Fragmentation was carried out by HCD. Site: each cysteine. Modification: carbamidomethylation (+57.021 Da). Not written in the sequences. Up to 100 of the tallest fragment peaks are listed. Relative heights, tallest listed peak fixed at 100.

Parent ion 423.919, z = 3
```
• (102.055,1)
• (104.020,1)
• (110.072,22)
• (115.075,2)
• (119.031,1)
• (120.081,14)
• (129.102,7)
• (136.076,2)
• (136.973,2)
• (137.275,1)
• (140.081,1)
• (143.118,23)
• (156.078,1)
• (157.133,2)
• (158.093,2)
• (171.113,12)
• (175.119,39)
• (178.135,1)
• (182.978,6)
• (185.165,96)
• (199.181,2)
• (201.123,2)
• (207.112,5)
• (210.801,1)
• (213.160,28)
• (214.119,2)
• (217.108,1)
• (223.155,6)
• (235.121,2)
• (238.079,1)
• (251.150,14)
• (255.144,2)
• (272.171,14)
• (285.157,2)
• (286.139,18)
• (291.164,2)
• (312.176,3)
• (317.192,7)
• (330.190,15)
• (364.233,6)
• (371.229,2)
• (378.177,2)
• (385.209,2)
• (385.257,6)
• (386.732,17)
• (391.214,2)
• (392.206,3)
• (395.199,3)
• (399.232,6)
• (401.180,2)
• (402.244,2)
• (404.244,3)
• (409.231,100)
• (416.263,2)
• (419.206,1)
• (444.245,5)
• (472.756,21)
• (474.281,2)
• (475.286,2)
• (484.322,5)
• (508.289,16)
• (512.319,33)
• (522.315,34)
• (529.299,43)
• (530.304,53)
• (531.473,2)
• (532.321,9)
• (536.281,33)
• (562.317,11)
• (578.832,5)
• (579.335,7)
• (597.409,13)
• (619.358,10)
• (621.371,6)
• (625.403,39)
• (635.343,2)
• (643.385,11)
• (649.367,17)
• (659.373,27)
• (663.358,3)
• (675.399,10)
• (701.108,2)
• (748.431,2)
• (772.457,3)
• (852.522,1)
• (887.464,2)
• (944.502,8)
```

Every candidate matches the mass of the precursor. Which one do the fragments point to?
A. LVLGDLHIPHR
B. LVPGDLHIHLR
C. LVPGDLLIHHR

A: LVLGDLHIPHR. Compare the matched b and y ions: 15 for A, 5 for B and 7 for C.

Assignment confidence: 0.99
What each peak is: {"175.119": "y_1", "312.176": "y_2", "409.231": "y_3", "522.315": "y_4", "659.373": "y_5", "330.190": "y_5^2", "772.457": "y_6", "386.732": "y_6^2", "444.245": "y_7^2", "944.502": "y_8", "472.756": "y_8^2", "529.299": "y_9^2", "578.832": "y_10^2", "213.160": "b_2", "748.431": "b_7", "158.093": "y_1-17", "392.206": "y_3-17", "185.165": "a_2", "143.118": "internal LG-28", "171.113": "internal LG", "223.155": "internal LH-28", "235.121": "internal PH", "251.150": "internal LH", "286.139": "internal LGD", "364.233": "internal LHI", "385.209": "internal VLGD", "110.072": "imm. H", "579.335": "y_10^2 13C"}